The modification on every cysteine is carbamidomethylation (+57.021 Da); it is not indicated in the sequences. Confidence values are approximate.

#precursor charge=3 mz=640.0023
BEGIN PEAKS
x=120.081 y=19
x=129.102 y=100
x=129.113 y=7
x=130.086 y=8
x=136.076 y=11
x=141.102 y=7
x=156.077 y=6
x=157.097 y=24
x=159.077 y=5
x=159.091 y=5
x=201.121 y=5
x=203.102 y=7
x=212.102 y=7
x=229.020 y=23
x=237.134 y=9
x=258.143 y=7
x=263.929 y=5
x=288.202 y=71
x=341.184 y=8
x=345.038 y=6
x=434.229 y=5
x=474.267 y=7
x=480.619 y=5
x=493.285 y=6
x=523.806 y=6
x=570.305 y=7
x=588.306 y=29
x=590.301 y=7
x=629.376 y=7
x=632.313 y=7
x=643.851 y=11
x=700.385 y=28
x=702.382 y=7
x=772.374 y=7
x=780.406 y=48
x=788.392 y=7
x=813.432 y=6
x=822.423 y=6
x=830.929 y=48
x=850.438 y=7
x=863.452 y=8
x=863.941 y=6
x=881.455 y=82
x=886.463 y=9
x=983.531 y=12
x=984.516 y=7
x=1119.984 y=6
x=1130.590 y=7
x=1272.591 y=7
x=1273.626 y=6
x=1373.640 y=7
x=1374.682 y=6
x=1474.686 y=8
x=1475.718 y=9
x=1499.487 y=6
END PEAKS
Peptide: GVTTCLRFPGQLNADLR (99%)
Chemical formula: C82H136N26O25S | Calculated monoisotopic mass: 1916.9891 Da | Error: -2.1 ppm | Explained intensity: 71% | Bonds covered: 11 of 16 | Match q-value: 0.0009 | Peptide ends: one end was not made by the enzyme | Residues the ladder does not order: G1-V2, G10-L12, A14-D15, L16-R17
Labelled peaks:
imm. F 120.081
a2 129.102
imm. R 129.113
b2 157.097
int(VT) 201.121
int(TT) 203.102
b3 258.143
y2 288.202
b4-H2O 341.184
y4 474.267
y5-H2O 570.305
y5 588.306
b6 632.313
y11(2+) 643.851
y12(2+) 700.385
y13(2+) 780.406
y14-NH3(2+) 822.423
y14(2+) 830.929
b16-NH3(2+) 863.941
y15(2+) 881.455
y8 886.463
y9 983.531
y10 1130.590

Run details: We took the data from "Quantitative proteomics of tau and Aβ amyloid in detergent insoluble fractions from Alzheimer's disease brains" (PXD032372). Biological source: Homo sapiens. Sample details: material: frontal cortex; clinical group: Alzheimer's disease. enzyme=Lys-N. The fragmentation method was HCD, and the measurements were made on Orbitrap Eclipse.